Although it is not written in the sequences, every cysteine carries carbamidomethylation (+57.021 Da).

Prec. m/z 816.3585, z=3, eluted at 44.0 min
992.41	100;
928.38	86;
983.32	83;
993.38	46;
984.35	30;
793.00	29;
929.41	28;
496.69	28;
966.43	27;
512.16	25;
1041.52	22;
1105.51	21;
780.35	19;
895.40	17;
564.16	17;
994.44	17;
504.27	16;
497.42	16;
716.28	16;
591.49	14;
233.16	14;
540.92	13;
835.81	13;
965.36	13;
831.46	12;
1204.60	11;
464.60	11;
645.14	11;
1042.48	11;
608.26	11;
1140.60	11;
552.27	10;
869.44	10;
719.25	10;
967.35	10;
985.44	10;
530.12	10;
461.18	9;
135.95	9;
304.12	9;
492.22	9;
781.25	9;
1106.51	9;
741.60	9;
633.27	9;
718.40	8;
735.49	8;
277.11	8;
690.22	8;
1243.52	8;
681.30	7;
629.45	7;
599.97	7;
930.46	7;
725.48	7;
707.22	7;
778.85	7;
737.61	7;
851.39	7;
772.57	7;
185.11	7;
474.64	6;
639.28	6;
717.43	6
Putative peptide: YLQM(ox)SDDNPYVIPDM(ox)EPTMR (confidence 98%)
Mods: oxidation on M4 and oxidation on M15
Elemental formula: C104H159N25O37S3
Intensity explained: 49%
Cleavages seen: 13 of 19
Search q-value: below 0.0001
Order not shown by the fragments: Y1-L2, Q3-M4, P17-R20
Ions assigned: y8 at 992.41, b8 at 983.32, y8 13C at 993.38, b8 13C at 984.35, y8^2+ at 496.69, b8-NH3 at 966.43, y9 at 1105.51, y6 at 780.35, y7 at 895.40, y4 at 504.27, b9^2+ at 540.92, b8-H2O at 965.36, y10 at 1204.60, b4 at 552.27, b7 at 869.44, b8-NH3 13C at 967.35, b8^2+ at 492.22, y6 13C at 781.25, y9 13C at 1106.51, y5 at 633.27, b2 at 277.11, b10 at 1243.52, b7-H2O at 851.39, b5 at 639.28

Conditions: The biological source of the sample is Arabidopsis thaliana. The digestion used trypsin. Instrument: Orbitrap Fusion. The fragment scans are low resolution (about ±0.5 m/z).